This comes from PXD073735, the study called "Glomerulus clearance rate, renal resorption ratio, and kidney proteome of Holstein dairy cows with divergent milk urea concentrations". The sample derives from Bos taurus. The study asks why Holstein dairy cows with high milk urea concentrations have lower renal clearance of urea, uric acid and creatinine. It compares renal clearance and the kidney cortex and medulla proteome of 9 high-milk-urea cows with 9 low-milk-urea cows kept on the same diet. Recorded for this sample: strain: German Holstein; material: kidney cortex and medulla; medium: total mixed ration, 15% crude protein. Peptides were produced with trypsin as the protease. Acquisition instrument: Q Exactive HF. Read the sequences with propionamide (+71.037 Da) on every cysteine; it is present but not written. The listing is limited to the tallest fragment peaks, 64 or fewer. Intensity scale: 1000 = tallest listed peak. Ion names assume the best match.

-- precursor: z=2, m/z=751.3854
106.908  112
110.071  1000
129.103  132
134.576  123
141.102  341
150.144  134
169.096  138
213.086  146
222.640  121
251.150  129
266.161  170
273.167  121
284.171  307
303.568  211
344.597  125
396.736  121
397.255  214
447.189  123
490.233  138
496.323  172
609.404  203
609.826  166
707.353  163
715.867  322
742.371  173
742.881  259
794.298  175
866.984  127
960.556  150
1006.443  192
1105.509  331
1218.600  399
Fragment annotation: 110.071 [imm. H], 129.103 [y1-H2O+], 141.102 [a2+], 169.096 [b2+], 213.086 [int. PD], 251.150 [int. LH], 266.161 [y2-H2O+], 284.171 [y2+], 397.255 [y3+], 447.189 [b8++], 496.323 [y4+], 609.404 [y5+], 609.826 [y10++], 707.353 [y12-NH3++], 715.867 [y12++], 742.371 [p-H2O++], 742.881 [p-NH3++], 794.298 [b7+], 960.556 [y8+], 1006.443 [b9+], 1105.509 [b10+], 1218.600 [b11+]
Candidates:
#1 APDEEDHVLVLHK [very strong]
Modifications: none
Precursor error: -0.7 ppm
Matched intensity: 80%
Protein: Protein disulfide-isomerase (P4HB, P05307)
Protein positions: 21-33
Taxon: Bos taurus
Precursor neutral mass: 1500.756 Da
Residues whose order the peaks leave open: D6-H7, H12-K13